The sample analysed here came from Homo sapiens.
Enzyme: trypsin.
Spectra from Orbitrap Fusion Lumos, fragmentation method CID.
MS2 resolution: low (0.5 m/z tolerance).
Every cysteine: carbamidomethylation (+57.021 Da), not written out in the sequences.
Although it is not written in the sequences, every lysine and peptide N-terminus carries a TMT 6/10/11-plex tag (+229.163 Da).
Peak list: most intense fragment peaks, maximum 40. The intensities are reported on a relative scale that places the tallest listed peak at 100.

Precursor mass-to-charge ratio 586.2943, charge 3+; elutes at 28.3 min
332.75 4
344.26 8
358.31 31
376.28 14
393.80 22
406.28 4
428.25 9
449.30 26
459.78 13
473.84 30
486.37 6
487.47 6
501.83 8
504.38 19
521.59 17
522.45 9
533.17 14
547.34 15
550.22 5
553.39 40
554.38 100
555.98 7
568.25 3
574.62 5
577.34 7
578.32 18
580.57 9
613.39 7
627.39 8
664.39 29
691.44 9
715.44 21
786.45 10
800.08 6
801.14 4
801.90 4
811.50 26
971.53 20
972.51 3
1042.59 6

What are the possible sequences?
1) YGQHACFCQK - confident, 99%

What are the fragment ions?
y1 at 376.28 | y2 at 504.38 | y3 at 664.39 | y3++ at 332.75 | y4 at 811.50 | y4++ at 406.28 | y5 at 971.53 | y6 at 1042.59 | b3 at 578.32 | b4 at 715.44 | b5 at 786.45 | b5++ at 393.80 | b6++ at 473.84 | b7++ at 547.34 | b8++ at 627.39 | b9++ at 691.44 | y1-H2O or b4++ at 358.31 | precursor-H2O+++ at 580.57 | y5 M+1 at 972.51

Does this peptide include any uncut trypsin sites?
It has none.

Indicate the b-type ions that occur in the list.
b3, b4, b5, b6, b7, b8 and b9.

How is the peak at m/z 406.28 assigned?
m/z 406.28, ion y4++, the last 4 residues (FCQK), charge 2+.

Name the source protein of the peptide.
Tubulin delta chain (TUBD1, Q9UJT1), residues 88 to 97.